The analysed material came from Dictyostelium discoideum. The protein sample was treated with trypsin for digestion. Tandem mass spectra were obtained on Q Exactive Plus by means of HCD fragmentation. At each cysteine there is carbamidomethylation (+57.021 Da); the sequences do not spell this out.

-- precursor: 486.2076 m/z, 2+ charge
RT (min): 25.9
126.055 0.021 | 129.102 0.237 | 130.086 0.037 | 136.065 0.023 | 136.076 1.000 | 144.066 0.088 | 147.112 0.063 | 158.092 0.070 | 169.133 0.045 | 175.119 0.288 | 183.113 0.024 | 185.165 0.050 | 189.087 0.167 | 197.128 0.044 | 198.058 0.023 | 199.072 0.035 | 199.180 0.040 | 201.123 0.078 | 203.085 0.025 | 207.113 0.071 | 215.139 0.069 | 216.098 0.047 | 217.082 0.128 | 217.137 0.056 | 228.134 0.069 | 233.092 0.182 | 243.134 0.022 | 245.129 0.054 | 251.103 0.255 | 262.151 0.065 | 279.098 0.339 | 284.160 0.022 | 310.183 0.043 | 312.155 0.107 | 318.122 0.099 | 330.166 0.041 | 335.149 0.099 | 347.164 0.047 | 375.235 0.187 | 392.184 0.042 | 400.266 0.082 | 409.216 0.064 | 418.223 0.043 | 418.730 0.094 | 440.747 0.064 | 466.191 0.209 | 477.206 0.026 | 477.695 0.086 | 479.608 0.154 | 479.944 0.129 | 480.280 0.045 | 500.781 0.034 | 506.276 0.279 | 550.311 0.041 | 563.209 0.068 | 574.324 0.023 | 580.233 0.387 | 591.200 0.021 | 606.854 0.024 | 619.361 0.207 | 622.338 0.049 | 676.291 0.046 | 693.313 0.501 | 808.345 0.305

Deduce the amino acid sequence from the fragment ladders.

The precursor at m/z 486.2076 with charge 2+ has a neutral mass of 970.401 Da.

For the y series, read from the C-terminus and start from water plus a proton (19.018):
y1 175.119: +156.101 = R
y2 335.149: +160.030 = C(+57.02)
y3 466.191: +131.042 = M
y4 580.233: +114.042 = N
y5 693.313: +113.080 = L/I
y6 808.345: +115.032 = D
Gap between the last y ion and the whole peptide (MH+): 163.06 = Y

The b ladder begins at 1.007 (a proton) and is read from the N-terminus:
b2 279.098: +278.091 = possibly D + Y, or F + M, or M + M(+15.99) (order not shown)
b3 392.184: +113.086 = L/I

The matched sequence, YDLNMCR, has a theoretical mass of 970.400 Da. These steps cannot tell L from I.

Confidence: 0.99
Fragment annotation: imm(Y) = 136.076 | y1-NH3 = 158.092 | y1 = 175.119 | internal-LN = 228.134 | a2 = 251.103 | b2 = 279.098 | y2-NH3 = 318.122 | y2 = 335.149 | y5^2 = 347.164 | b3 = 392.184 | y3 = 466.191 | precursor-H2O^2 = 477.206 | precursor-NH3^2 = 477.695 | y4-NH3 = 563.209 | y4 = 580.233 | y5-NH3 = 676.291 | y5 = 693.313 | y6 = 808.345